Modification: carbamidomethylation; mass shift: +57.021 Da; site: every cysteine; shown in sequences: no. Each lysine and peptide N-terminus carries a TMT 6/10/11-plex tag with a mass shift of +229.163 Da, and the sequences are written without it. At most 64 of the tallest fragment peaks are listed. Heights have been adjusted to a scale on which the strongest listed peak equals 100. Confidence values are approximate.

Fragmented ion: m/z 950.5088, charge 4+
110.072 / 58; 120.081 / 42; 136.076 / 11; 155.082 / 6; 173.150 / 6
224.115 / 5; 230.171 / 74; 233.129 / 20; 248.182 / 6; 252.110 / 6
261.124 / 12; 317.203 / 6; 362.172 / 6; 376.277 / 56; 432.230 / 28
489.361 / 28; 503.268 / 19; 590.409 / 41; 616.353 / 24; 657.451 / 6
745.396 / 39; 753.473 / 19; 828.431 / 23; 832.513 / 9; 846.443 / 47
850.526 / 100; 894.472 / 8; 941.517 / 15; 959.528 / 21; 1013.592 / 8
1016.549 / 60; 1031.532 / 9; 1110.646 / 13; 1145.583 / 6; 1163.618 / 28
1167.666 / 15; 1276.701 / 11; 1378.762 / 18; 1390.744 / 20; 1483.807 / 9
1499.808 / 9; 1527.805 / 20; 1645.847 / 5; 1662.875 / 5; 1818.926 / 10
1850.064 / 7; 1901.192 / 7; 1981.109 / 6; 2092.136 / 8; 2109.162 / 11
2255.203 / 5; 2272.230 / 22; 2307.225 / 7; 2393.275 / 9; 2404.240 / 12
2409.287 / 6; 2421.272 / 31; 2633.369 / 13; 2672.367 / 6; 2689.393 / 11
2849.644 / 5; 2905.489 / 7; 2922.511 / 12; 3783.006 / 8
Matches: {"SDALETLGFLNHYQMKNPNGPYPYTLK": "99%"}
Precursor mass error: +0.0 ppm | Share of listed intensity explained: 91% | Bond coverage: 25 of 26 | Precursor neutral mass: 3798.006 Da
Marked peaks: 110.072 -> imm H; 120.081 -> imm F; 136.076 -> imm Y; 155.082 -> internal GP; 224.115 -> internal NH-CO; 230.171 -> tag ion; 233.129 -> internal PY-CO; 252.110 -> internal NH; 261.124 -> internal PY; 317.203 -> b1; 362.172 -> internal PYT; 376.277 -> y1; 432.230 -> b2; 489.361 -> y2; 503.268 -> b3; 590.409 -> y3; 616.353 -> b4; 745.396 -> b5; 753.473 -> y4; 828.431 -> b6-H2O; 832.513 -> y5-H2O; 846.443 -> b6; 850.526 -> y5; 941.517 -> b7-H2O; 959.528 -> b7; 1013.592 -> y6; 1016.549 -> b8; 1110.646 -> y7; 1163.618 -> b9; 1167.666 -> y8; 1276.701 -> b10; 1378.762 -> y10; 1390.744 -> b11; 1499.808 -> a12; 1527.805 -> b12; 1818.926 -> b14; 1850.064 -> y12; 1981.109 -> y13; 2092.136 -> y14-NH3; 2109.162 -> y14; 2255.203 -> y15-NH3; 2272.230 -> y15; 2307.225 -> b16; 2393.275 -> a17; 2404.240 -> b17-NH3; 2409.287 -> y16; 2421.272 -> b17; 2672.367 -> b20-NH3; 2689.393 -> b20

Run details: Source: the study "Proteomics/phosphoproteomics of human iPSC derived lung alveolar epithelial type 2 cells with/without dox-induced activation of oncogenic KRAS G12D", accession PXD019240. The biological source of the sample is Homo sapiens. Sample details: strain: iPSC line with NKX2-1 GFP and SFTPC tdTomato reporters; material: iPSC-derived alveolar epithelial type 2 cells; genotype: doxycycline-inducible KRAS G12D in AAVS1; extract: whole proteome; tmt mix: doxycycline vs vehicle. enzyme=trypsin. The mass spectrometer used for acquisition was Q Exactive HF-X. Multiply charged fragments may be listed at their singly charged m/z, since the data were charge-deconvoluted.